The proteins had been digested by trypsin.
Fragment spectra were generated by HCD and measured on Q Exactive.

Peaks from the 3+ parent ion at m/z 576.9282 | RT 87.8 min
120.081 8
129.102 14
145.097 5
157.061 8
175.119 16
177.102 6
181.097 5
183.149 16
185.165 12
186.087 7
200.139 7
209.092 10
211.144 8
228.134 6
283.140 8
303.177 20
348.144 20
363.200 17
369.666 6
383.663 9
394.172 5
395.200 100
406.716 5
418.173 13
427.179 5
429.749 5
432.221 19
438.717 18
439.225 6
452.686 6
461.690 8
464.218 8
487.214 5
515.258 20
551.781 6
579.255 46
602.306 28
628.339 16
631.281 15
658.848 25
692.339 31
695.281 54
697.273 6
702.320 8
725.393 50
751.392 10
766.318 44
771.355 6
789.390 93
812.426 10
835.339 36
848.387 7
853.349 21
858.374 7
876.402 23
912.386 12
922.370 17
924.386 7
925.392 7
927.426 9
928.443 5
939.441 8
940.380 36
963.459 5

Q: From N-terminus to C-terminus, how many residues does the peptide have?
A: It contains 14 residues.

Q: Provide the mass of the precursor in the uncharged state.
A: The value is 1727.763 Da, the product of (m/z − 1.00728) and 3.

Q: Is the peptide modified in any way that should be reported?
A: Yes - oxidation on M1 and oxidation on M11.

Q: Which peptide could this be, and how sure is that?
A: M(ox)RFEDASSPLM(ox)EQR
How sure: 0.99

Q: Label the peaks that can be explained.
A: 120.081 [imm(F)]; 175.119 [y1]; 183.149 [int PL-CO]; 211.144 [int PL]; 303.177 [y2]; 348.144 [b5(2+)]; 363.200 [y6-CH4SO(2+)]; 383.663 [b6(2+)]; 395.200 [y6(2+)]; 406.716 [y7-CH4SO(2+)]; 418.173 [b7-H2O(2+)]; 427.179 [b7(2+)]; 432.221 [y3]; 438.717 [y7(2+)]; 461.690 [b8-H2O(2+)]; 515.258 [y4-CH4SO]; 579.255 [y4]; 628.339 [y5-CH4SO]; 631.281 [b5-CH4SO]; 692.339 [y5]; 695.281 [b5]; 702.320 [b6-CH4SO]; 725.393 [y6-CH4SO]; 766.318 [b6]; 789.390 [y6]; 812.426 [y7-CH4SO]; 835.339 [b7-H2O]; 853.349 [b7]; 912.386 [a8]; 922.370 [b8-H2O]; 940.380 [b8]; 963.459 [y8]